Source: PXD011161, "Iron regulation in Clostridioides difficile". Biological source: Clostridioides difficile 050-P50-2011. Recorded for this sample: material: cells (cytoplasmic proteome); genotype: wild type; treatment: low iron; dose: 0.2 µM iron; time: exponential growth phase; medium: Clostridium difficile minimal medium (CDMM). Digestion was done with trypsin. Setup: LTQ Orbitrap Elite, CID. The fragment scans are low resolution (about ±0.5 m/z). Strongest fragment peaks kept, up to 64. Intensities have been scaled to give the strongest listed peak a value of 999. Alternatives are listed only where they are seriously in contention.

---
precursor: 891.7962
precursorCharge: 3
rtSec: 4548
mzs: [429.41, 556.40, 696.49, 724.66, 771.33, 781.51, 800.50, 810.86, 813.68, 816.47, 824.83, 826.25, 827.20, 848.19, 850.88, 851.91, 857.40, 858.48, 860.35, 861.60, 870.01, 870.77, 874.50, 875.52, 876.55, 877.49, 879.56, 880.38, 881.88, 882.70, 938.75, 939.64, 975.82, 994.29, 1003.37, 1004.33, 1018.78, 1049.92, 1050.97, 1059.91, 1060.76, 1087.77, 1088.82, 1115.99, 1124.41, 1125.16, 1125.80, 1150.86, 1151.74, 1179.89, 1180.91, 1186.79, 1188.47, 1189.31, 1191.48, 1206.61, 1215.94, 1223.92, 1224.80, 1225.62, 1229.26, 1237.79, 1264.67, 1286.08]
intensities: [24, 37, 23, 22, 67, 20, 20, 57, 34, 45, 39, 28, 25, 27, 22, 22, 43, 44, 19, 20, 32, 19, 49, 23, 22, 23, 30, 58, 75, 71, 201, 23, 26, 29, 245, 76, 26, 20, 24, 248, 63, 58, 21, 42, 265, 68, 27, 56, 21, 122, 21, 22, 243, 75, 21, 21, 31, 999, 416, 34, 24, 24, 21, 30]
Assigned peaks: 857.40 -> y7 | 938.75 -> y16²⁺ | 1003.37 -> y17²⁺ +E | 1059.91 -> y18²⁺ +L | 1124.41 -> y19²⁺ +E | 1188.47 -> y20²⁺ +Q | 1223.92 -> y21²⁺ +A | 556.40 -> b5
Candidates: {"NIAQELELDTVYSNLLPNEKVDR": "90%"}
Molecular formula: C116H189N31O41
Calculated mass: 2672.3657 Da
Precursor error: +0.4 ppm
Backbone bonds with an ion: 7 of 22
Stretches of unproven order: N1-I2, L8-L16, P17-R23